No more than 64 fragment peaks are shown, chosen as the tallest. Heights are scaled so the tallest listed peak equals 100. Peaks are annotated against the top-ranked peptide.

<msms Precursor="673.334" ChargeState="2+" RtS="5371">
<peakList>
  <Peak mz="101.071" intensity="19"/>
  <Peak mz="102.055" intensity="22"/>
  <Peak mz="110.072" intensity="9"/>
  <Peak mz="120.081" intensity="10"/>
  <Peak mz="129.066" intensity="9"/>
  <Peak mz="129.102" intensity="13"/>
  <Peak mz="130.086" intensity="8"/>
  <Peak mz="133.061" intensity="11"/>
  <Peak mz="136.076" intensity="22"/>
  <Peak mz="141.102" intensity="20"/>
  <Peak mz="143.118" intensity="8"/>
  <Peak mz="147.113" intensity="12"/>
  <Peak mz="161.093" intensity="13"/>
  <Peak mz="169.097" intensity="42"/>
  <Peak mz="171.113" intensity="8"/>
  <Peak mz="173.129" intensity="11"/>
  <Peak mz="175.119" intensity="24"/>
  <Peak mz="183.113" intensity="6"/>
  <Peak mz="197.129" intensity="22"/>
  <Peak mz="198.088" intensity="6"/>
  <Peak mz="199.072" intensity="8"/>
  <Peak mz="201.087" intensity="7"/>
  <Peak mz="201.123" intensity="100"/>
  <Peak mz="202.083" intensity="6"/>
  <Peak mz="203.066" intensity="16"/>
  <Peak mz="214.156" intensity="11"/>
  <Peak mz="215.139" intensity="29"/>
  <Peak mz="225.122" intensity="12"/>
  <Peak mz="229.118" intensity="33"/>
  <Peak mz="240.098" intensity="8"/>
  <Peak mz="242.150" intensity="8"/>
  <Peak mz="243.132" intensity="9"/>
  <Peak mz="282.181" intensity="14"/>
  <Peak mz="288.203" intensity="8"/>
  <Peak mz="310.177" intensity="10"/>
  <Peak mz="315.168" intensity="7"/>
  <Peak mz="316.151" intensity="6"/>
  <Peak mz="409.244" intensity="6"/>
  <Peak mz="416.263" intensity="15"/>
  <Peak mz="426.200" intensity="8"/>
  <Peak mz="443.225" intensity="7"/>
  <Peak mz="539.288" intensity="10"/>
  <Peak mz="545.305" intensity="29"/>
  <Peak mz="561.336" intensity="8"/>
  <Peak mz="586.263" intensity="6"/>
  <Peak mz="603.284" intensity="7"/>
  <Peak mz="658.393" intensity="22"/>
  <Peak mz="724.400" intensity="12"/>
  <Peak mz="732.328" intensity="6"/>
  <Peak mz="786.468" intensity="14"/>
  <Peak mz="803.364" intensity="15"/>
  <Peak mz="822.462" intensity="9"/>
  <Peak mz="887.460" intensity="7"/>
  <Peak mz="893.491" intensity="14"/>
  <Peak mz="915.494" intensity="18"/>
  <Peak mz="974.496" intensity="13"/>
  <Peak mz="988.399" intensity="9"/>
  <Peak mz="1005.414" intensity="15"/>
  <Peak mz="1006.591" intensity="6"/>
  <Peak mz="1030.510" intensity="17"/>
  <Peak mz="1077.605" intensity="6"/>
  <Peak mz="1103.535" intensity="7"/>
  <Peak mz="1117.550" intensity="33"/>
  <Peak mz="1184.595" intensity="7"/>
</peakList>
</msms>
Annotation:
- a2+, 215.139
- y1+, 175.119
- a1+, 102.055
- imm Y, 136.076
- y8+, 974.496
- y6+, 724.400
- b2-H2O+, 225.122
- b2+, 243.132
- y5+, 561.336
- y2+, 288.203
- y9+, 1103.535
- y7+, 887.460
Call: ELESYYTATIR
Match probability: 99%
Lower-ranked matches: none close
PTMs: none
Formula: C60H92N14O21
Theoretical neutral mass: 1344.6561 Da
Share of listed intensity explained: 19%
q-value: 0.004
From protein: Protein kinase domain-containing protein (kin-36, A0A1I6CMA1)
Observed mass: 1344.653 Da

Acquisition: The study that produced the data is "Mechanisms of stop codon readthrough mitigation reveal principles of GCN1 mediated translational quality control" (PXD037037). Species in the dataset: Caenorhabditis elegans and Homo sapiens. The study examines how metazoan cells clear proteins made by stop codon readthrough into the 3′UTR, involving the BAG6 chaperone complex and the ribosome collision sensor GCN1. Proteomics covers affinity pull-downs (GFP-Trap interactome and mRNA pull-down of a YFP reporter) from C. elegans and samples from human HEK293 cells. Peptides were generated by digestion with trypsin. Fragmentation: HCD; instrument: Q Exactive HF.